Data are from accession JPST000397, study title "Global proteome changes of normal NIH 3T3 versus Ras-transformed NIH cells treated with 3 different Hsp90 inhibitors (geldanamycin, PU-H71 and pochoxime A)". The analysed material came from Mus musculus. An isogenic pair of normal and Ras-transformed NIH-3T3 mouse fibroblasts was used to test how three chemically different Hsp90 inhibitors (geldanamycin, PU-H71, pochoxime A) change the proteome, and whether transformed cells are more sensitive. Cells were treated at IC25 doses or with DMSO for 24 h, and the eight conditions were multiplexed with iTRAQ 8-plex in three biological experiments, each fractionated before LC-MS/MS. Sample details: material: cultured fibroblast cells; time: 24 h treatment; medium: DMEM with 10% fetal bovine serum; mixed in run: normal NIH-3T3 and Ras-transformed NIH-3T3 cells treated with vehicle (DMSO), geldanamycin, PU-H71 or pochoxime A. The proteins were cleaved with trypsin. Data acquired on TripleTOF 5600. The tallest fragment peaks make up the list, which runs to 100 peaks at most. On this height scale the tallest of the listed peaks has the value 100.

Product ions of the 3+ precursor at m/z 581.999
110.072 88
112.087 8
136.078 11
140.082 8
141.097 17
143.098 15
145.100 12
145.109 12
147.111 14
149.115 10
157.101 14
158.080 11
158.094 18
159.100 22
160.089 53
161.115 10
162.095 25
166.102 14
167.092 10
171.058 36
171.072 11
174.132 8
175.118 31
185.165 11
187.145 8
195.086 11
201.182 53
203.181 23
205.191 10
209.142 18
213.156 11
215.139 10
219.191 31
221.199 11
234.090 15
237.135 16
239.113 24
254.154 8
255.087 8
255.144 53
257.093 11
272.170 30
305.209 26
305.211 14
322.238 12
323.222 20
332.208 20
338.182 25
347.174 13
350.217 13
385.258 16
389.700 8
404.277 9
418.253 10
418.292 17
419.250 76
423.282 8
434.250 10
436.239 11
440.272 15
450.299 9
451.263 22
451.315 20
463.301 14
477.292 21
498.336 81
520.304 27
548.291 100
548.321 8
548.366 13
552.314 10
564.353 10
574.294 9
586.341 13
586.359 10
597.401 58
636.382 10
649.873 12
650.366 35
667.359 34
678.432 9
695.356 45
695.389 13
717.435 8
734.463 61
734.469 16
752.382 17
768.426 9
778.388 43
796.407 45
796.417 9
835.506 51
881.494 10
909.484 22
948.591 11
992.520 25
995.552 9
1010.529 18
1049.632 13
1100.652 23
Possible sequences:
1) (+304.21)-NEFTITHVLIPR | 99%
Modifications: an iTRAQ 8-plex tag on the N-terminus; Formula: C73[13C]7H130N21[15N]O21; Bonds covered: 11 of 11; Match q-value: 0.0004; From protein: STAM-binding protein (Stambp, Q9CQ26); Protein positions: 292-303; Measured neutral mass: 1742.975 Da; Stretches of unproven order: none
Peak assignments: 175.118 y1, 272.170 y2, 385.258 y3, 498.336 y4, 597.401 y5, 734.469 y6, 835.506 y7, 418.253 y7^2, 948.591 y8, 1049.632 y9, 419.250 b1, 548.291 b2, 695.356 b3, 796.417 b4, 909.484 b5, 1010.529 b6, 574.294 b7^2, 158.094 y1-NH3, 255.144 y2-NH3, 717.435 y6-NH3, 778.388 b4-H2O, 992.520 b6-H2O, 520.304 a2, 667.359 a3, 881.494 a5, 185.165 int(VL-CO), 213.156 int(VL), 350.217 int(HVL), 451.263 int(ITHV), 110.072 imm. H, 305.209 intact tag